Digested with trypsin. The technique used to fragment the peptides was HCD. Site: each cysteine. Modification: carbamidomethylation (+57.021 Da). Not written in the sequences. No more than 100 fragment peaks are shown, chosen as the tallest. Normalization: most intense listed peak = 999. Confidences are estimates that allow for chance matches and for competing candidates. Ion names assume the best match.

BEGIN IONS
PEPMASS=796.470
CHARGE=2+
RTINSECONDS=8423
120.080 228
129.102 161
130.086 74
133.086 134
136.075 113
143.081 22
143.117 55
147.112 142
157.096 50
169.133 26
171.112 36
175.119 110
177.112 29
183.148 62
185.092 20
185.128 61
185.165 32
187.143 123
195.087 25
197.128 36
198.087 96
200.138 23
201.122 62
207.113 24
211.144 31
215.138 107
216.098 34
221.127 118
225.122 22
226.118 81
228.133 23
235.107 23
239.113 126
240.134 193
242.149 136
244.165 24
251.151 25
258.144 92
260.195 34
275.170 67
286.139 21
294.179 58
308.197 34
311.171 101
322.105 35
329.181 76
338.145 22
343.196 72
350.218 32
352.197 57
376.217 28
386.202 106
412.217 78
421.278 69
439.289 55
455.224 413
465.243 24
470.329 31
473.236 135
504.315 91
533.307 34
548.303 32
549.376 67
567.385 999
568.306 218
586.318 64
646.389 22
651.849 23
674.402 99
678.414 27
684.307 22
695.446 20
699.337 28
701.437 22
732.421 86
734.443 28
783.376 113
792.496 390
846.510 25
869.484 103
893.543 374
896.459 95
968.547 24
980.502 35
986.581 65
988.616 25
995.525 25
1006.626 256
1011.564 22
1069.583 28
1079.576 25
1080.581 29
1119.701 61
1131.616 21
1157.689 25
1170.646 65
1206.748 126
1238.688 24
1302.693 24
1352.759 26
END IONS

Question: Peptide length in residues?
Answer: 14 residues.

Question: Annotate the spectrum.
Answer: 147.112 = y1; 260.195 = y2; 470.329 = y4; 567.385 = y5; 695.446 = y6; 792.496 = y7; 893.543 = y8; 1006.626 = y9; 1119.701 = y10; 1206.748 = y11; 258.144 = b2; 386.202 = b3; 473.236 = b4; 586.318 = b5; 129.102 = y1-18; 130.086 = y1-17; 678.414 = y6-17; 988.616 = y9-18; 240.134 = b2-18; 455.224 = b4-18; 568.306 = b5-18; 183.148 = internal PL-28; 187.143 = internal LT-28; 197.128 = internal LT-18; 198.087 = internal QS-18; 201.122 = internal SL; 211.144 = internal PL; 215.138 = internal LT; 216.098 = internal QS; 226.118 = internal PQ; 242.149 = internal LQ; 308.197 = internal PPL; 311.171 = internal LQS-18; 329.181 = internal LQS; 421.278 = internal PPLL; 533.307 = internal PQPPL; 646.389 = internal PQPPLL

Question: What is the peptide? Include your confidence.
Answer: [Carbamyl]-TLQSLLTPQPPLLK
Estimated confidence: 0.99
Other contenders: n/a

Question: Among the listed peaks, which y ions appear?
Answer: y1, y2, y4, y5, y6, y7, y8, y9, y10 and y11.

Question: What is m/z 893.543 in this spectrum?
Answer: The peak at m/z 893.543 comes from y8, that is, the last 8 residues (TPQPPLLK), charge 1+.

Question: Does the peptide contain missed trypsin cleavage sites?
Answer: It has none.

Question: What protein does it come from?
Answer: Nuclear pore complex protein Nup205 (NUP205, Q92621), residues 1535 to 1548.